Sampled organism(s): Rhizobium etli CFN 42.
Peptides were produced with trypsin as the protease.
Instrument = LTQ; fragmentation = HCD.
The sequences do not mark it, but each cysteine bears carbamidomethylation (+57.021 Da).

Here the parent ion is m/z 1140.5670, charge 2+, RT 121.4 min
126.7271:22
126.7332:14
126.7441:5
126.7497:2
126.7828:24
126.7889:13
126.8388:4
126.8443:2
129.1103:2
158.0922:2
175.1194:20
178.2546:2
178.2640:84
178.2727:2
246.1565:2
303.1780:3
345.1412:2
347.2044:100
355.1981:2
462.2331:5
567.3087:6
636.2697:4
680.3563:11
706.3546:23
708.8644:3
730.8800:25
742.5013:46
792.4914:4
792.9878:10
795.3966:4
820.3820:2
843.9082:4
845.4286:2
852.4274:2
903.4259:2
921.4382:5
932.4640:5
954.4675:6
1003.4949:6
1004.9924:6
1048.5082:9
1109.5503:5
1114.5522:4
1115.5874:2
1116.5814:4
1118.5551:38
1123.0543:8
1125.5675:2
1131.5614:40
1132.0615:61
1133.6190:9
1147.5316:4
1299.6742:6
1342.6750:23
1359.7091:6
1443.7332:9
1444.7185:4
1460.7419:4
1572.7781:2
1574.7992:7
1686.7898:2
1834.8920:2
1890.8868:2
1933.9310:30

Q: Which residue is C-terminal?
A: Arginine (R).

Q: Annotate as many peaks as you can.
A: {"175.12": "y1 +R", "246.16": "y2 +A", "347.20": "y3 +T", "462.23": "y4 +D", "706.35": "y6 +PF", "1133.62": "y10", "567.31": "y10++", "1359.71": "y12 +PE", "680.36": "y12++", "1460.74": "y13 +T", "730.88": "y13++", "795.40": "y14++ +E", "852.43": "y15++ +N", "954.47": "y17++ +GF", "1004.99": "y18++ +T", "1048.51": "y19++ +S", "820.38": "b8", "921.44": "b9 +T", "1147.53": "b11 +PE", "1574.80": "b15", "1933.93": "b18 +PFD", "158.09": "y1-NH3", "845.43": "y7-NH3", "932.46": "y8-NH3", "1003.49": "y9-NH3", "1115.59": "y10-H2O", "1116.58": "y10-NH3", "1342.68": "y12-NH3", "1443.73": "y13-NH3", "1572.78": "y14-NH3", "843.91": "y15-NH3++", "1890.89": "y17-NH3", "355.20": "b4-H2O", "903.43": "b9-H2O", "1131.56": "precursor-H2O++", "1132.06": "precursor-NH3++", "345.14": "internal NET"}

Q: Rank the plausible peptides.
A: ALSTGFNETPELASRPFDTAR
Confidence in the match: high
Could also be: none found

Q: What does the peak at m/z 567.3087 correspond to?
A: m/z 567.3087 corresponds to y10++, i.e. the last 10 residues (LASRPFDTAR), charge 2+.

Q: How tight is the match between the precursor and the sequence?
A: The computed m/z is 1140.5664; the error is therefore +0.5 ppm.

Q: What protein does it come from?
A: 3-oxoacyl-[acyl-carrier-protein] synthase 2 (fabF2, Q2K8D2), residues 215 to 235.

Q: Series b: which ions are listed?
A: b8, b9, b11, b15 and b18.